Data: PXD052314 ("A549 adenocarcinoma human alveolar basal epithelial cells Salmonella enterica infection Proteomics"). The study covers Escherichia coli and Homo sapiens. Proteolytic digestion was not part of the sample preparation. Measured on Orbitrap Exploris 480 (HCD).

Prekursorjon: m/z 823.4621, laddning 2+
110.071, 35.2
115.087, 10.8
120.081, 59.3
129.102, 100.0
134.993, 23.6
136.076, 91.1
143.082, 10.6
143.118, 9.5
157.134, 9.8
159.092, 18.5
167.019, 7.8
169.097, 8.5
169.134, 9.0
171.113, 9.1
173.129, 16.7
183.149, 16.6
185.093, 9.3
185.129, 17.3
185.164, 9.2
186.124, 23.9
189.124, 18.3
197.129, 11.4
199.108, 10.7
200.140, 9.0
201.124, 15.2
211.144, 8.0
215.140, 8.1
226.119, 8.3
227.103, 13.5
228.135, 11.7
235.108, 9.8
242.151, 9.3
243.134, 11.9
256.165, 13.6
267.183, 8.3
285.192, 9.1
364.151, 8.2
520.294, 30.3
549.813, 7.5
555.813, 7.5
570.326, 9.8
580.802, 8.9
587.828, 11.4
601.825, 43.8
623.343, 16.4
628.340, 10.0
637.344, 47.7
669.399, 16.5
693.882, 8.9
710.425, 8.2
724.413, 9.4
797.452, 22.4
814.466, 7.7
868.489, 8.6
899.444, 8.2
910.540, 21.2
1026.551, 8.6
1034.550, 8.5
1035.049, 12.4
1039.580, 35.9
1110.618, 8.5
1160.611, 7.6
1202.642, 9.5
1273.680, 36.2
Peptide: SPSGKLVQIEYALAAV
ID confidence: 0.99
Other possibilities: -
PTMs: none; Error: +0.6 ppm; Cleavages seen: 10 of 15; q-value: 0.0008; Source protein: Proteasome subunit alpha type-2 (PSMA2, P25787); Residues: 14-29; Neutral mass: 1644.910 Da; Order not fixed by the main ion series: S1-P2, S3-L6, A15-V16
Fragment assignments: 189.124 is y2; 185.093 is b2; 570.326 is b6; 669.399 is b7; 797.452 is b8; 910.540 is b9; 1039.580 is b10; 520.294 is b10 2+; 1202.642 is b11; 601.825 is b11 2+; 1273.680 is b12; 637.344 is b12 2+; 693.882 is b13 2+; 171.113 is y2-H2O; 242.151 is y3-H2O; 628.340 is b12-H2O 2+; 256.165 is internal ALA; 364.151 is internal EYA; 136.076 is immonium Y